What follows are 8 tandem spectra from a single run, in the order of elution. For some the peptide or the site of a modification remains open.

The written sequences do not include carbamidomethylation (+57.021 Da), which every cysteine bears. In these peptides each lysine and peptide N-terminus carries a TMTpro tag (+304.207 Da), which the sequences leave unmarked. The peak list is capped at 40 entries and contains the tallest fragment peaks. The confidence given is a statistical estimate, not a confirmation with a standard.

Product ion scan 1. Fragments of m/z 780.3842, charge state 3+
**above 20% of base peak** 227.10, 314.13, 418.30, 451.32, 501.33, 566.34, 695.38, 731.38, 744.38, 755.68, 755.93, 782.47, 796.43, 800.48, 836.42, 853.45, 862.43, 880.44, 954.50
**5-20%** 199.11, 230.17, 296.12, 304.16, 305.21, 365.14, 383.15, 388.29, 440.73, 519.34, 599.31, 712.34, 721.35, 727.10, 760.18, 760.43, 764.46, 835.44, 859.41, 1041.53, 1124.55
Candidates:
1. LT[Phospho]PTTPESSSTGTEDK	moderate, 80%
2. LTPTT[Phospho]PESSSTGTEDK	very low, 10%
3. LTPT[Phospho]TPESSSTGTEDK	very low, 10%
Observed mass: 2338.131 Da
Explained peaks (first sequence): {"199.11": "internal PT", "227.10": "internal PE", "296.12": "internal PES-H2O", "305.21": "intact tag", "314.13": "internal PES", "418.30": "b1", "451.32": "y1", "501.33": "b2-H3PO4", "566.34": "y2", "599.31": "b2", "695.38": "y3", "712.34": "y11-H2O 2+", "721.35": "y11 2+", "796.43": "y4", "800.48": "b5-H3PO4", "835.44": "y5-H2O", "836.42": "y5-NH3", "853.45": "y5", "880.44": "b5-H2O", "954.50": "y6", "1041.53": "y7", "1124.55": "b7"}

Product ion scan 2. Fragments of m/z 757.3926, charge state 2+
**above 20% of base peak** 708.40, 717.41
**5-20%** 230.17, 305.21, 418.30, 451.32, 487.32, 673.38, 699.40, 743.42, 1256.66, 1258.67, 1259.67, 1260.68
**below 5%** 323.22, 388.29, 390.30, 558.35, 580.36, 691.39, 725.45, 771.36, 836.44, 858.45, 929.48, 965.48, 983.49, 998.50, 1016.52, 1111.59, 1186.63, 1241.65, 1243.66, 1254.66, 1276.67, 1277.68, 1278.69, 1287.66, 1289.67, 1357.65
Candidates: unassigned
Observed mass: 1512.771 Da

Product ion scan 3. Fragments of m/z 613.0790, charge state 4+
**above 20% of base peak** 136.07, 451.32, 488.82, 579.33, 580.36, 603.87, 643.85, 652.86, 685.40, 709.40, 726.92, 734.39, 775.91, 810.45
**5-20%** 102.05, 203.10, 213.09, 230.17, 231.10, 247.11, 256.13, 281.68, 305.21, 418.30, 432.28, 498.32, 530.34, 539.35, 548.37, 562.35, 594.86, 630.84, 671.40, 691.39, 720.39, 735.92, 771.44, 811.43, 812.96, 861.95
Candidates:
1. KGS[Phospho]ITEYTATEEK	very high, 98%
Chemical formula: C86[13C]21H177N18[15N]6O37P
Precursor mass error: -4.2 ppm
Observed mass: 2448.287 Da
Explained peaks: {"102.05": "imm. E", "136.07": "imm. Y", "203.10": "internal TE-CO", "213.09": "internal TE-H2O", "231.10": "internal TE", "281.68": "y2-H2O 2+", "305.21": "intact tag", "432.28": "b3-H3PO4 2+", "451.32": "y1", "488.82": "b4-H3PO4 2+", "539.35": "b5-H3PO4 2+", "562.35": "y2-H2O", "579.33": "b5-H2O 2+", "580.36": "y2", "603.87": "b6-H3PO4 2+", "643.85": "b6-H2O 2+", "652.86": "b6 2+", "685.40": "b7-H3PO4 2+", "691.39": "y3-H2O", "709.40": "y3", "734.39": "b7 2+", "735.92": "b8-H3PO4 2+", "771.44": "b9-H3PO4 2+", "775.91": "b8-H2O 2+", "810.45": "y4", "811.43": "b9-H2O 2+", "861.95": "b10-H2O 2+"}

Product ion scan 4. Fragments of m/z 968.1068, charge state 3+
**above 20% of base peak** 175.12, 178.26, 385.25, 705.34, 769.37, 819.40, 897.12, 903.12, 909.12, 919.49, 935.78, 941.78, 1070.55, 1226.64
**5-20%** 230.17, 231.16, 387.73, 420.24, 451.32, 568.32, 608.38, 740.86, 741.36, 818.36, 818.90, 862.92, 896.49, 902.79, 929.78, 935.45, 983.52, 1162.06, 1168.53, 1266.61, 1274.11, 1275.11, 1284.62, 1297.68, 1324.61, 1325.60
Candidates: no confident match
Observed mass: 2901.299 Da

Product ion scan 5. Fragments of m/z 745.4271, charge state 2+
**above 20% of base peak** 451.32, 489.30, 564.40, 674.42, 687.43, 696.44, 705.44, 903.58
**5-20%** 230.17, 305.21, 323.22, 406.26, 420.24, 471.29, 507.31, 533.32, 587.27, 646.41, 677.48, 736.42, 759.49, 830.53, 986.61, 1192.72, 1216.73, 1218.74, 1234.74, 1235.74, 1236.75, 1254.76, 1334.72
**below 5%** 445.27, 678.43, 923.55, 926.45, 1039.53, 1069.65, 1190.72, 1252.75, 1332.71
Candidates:
1. TT[Phospho]PEIIK	very high, 99%
Chemical formula: C52[13C]14H115N10[15N]4O21P
Precursor mass error: -3.6 ppm
Observed mass: 1488.840 Da
Explained peaks: {"305.21": "intact tag", "406.26": "b1", "451.32": "y1", "489.30": "b2-H3PO4", "564.40": "y2", "587.27": "b2", "677.48": "y3", "696.44": "parent-H3PO4 2+", "736.42": "parent-H2O 2+", "903.58": "y5", "926.45": "b5", "986.61": "y6-H3PO4", "1039.53": "b6"}

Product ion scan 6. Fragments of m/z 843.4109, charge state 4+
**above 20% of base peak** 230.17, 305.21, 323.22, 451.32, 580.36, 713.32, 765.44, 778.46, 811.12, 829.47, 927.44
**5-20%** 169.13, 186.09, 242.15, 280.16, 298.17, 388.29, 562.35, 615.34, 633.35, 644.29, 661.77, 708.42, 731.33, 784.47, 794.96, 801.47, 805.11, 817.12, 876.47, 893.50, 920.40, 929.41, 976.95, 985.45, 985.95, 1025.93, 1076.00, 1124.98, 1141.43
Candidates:
1. S[Phospho]TASPVPCEEQCHSLPTVLQGQEK	low, 50%
2. ST[Phospho]ASPVPCEEQCHSLPTVLQGQEK	very low, 35%
Observed mass: 3369.614 Da
Explained peaks (first sequence): {"186.09": "internal QG", "242.15": "internal LQ", "280.16": "internal SLP-H2O", "298.17": "internal SLP", "305.21": "intact tag", "451.32": "y1", "562.35": "y2-H2O", "580.36": "y2", "633.35": "b4-H3PO4", "644.29": "b3", "708.42": "y3", "713.32": "b4-H2O", "731.33": "b4", "765.44": "y4", "829.47": "b6-H3PO4", "876.47": "y5-NH3", "893.50": "y5", "927.44": "b6", "985.45": "b15-H3PO4 2+", "985.95": "b15-H3PO4 2+ isotope", "1025.93": "b15-NH3 2+", "1124.98": "b17-NH3 2+"}

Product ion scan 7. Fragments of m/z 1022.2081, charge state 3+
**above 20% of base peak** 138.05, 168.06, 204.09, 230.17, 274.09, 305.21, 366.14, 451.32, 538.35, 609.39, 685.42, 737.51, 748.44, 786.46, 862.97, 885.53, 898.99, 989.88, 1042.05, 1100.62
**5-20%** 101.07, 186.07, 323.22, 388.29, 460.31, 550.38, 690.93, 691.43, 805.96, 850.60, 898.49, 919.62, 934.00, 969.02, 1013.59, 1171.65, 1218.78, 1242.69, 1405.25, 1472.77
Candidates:
1. KLS[Phospho]IGQYDNDAASQVTFSK	very high, 98%
Chemical formula: C114[13C]21H218N27[15N]6O44P
Precursor mass error: -2.4 ppm
Observed mass: 3063.602 Da
Explained peaks: {"101.07": "imm. Q", "305.21": "intact tag", "451.32": "y1", "460.31": "b3-H3PO4 2+", "538.35": "y2", "609.39": "b6-H3PO4 2+", "685.42": "y3", "690.93": "b7-H3PO4 2+", "691.43": "b7-H3PO4 2+ isotope", "737.51": "b1", "748.44": "b8-H3PO4 2+", "786.46": "y4", "850.60": "b2", "862.97": "b10-H3PO4 2+", "885.53": "y5", "898.49": "b11-H3PO4 2+", "898.99": "b11-H3PO4 2+ isotope", "919.62": "b3-H3PO4", "934.00": "b12-H3PO4 2+", "1013.59": "y6", "1100.62": "y7", "1171.65": "y8", "1242.69": "y9"}

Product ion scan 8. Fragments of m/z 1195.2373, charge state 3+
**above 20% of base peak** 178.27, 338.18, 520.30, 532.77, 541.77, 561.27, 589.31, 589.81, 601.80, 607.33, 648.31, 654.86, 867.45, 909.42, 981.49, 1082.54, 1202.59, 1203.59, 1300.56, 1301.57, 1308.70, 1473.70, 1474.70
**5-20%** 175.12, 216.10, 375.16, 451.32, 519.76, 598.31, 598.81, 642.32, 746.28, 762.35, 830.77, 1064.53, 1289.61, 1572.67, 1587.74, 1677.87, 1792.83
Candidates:
1. GGTSPYNTLIAESVGFNPSSPPVFNSPGS[Phospho]YR	high, 90%
Chemical formula: C151[13C]7H237N38[15N]2O53P
Precursor mass error: -2.6 ppm
Observed mass: 3582.690 Da
Explained peaks: {"175.12": "y1", "216.10": "internal NT", "338.18": "y2", "375.16": "internal PYN", "520.30": "b3", "561.27": "y5-H3PO4", "601.80": "y11-H3PO4 2+", "607.33": "b4", "642.32": "internal PPVFNS", "648.31": "y6-H3PO4", "746.28": "y6", "762.35": "y7-H3PO4", "867.45": "b6", "909.42": "y8-H3PO4", "981.49": "b7", "1064.53": "b8-H2O", "1082.54": "b8", "1202.59": "y11-H3PO4", "1203.59": "y11-H3PO4 isotope", "1289.61": "y12-H3PO4", "1300.56": "y11", "1301.57": "y11 isotope", "1308.70": "b10", "1473.70": "y14-H3PO4", "1474.70": "y14-H3PO4 isotope", "1587.74": "y15-H3PO4", "1677.87": "b14-NH3"}

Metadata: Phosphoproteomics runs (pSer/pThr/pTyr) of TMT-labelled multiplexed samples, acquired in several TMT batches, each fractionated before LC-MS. The sample: fraction: 6. For digestion, trypsin was used. Fragmentation by HCD.